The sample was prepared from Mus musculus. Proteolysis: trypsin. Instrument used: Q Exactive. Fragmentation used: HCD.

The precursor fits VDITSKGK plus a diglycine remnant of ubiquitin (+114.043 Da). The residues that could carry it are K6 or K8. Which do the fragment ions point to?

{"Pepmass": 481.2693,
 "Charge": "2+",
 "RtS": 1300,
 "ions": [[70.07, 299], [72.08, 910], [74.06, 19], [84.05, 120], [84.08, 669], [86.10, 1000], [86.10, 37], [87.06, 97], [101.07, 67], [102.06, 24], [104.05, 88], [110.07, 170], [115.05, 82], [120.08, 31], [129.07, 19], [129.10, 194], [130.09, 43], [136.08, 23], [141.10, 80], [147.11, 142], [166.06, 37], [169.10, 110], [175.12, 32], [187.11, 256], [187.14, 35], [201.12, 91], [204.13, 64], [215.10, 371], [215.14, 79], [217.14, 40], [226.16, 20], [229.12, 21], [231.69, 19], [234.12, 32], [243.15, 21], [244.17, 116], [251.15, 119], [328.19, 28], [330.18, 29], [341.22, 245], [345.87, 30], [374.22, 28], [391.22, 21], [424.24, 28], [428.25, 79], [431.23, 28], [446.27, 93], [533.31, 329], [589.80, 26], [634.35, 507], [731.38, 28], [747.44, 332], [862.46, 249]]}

y1 at 147.11 and y2 at 204.13 can be matched with the modification on K6, but not with it on K8. The modification is placed on K6, which gives VDITSK(+114.04)GK.

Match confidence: 0.99
Marked peaks:
86.10 → immonium L/I
72.08 → immonium V
84.08 → immonium K-NH3
634.35 → y5
215.10 → b2
747.44 → y6
533.31 → y4
187.11 → a2
862.46 → y7
129.10 → y1-H2O
147.11 → y1
446.27 → y3
201.12 → int DI-CO
215.14 → int IT
204.13 → y2
130.09 → y1-NH3
187.14 → int IT-CO
330.18 → int SK(+114.04)
431.23 → int TSK(+114.04)
328.19 → b3
374.22 → y6(2+)
229.12 → int DI
74.06 → immonium T